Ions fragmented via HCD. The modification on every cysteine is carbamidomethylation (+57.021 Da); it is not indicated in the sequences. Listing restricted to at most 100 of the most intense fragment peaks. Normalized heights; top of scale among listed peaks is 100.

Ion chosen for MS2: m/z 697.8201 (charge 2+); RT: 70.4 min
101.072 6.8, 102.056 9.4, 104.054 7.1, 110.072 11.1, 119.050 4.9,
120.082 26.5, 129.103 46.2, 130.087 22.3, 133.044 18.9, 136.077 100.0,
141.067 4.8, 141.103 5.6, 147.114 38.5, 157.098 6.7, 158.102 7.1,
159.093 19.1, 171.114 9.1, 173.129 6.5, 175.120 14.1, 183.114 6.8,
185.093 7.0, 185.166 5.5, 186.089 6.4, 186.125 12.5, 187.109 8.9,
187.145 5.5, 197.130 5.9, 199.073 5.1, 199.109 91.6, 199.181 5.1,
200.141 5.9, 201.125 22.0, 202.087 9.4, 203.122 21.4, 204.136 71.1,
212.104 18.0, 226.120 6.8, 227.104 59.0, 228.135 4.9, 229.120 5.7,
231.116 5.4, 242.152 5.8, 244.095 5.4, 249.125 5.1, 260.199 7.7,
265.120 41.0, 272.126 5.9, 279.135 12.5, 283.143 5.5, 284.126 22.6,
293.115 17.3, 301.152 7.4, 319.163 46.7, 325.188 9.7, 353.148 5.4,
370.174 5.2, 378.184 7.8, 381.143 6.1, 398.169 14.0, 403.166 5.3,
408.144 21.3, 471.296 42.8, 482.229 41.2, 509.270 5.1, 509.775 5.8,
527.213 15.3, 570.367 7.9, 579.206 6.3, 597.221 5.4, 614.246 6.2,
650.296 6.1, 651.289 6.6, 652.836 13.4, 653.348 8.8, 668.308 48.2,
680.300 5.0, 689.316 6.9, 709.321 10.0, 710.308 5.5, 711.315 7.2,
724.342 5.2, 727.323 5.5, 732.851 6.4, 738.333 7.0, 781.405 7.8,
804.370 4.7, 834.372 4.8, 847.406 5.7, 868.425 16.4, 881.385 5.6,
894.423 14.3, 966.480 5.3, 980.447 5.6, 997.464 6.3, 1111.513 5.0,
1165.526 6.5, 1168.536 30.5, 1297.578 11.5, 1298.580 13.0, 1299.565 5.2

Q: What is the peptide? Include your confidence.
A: PEGNESIWYN(+0.98)GK
Confidence: 99%

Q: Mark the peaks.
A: 147.114 (y(1) +K); 204.136 (y(2) +G); 319.163 (y(3) +N(+0.98)); 482.229 (y(4) +Y); 668.308 (y(5) +W); 868.425 (y(7) +SI); 997.464 (y(8) +E); 1111.513 (y(9) +N); 1168.536 (y(10) +G); 1297.578 (y(11) +E); 227.104 (b(2) +PE); 284.126 (b(3) +G); 398.169 (b(4) +N); 527.213 (b(5) +E); 614.246 (b(6) +S); 727.323 (b(7) +I); 129.103 (y(1)-H2O); 130.087 (y(1)-NH3); 186.125 (y(2)-H2O); 187.109 (y(2)-NH3); 301.152 (y(3)-H2O); 980.447 (y(8)-NH3); 381.143 (b(4)-NH3); 597.221 (b(6)-NH3); 709.321 (b(7)-H2O); 710.308 (b(7)-NH3); 199.109 (a(2)); 370.174 (a(4)); 173.129 (internal SI-CO); 183.114 (internal SI-H2O); 201.125 (internal SI); 244.095 (internal NE); 102.056 (imm E); 136.077 (imm Y); 159.093 (imm W); 1298.580 (y(11) 13C)

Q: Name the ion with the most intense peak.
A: The peak at m/z 136.077 comes from imm Y, that is, the immonium ion of tyrosine.

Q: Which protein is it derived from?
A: Dimethylglycine dehydrogenase, mitochondrial (DMGDH, Q9UI17), residues 784 to 795.

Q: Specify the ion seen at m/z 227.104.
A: The peak at m/z 227.104 is b(2): the first 2 residues (PE), charge 1+.

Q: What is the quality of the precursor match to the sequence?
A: The calculated m/z comes out at 697.8148, for an error of +7.6 ppm.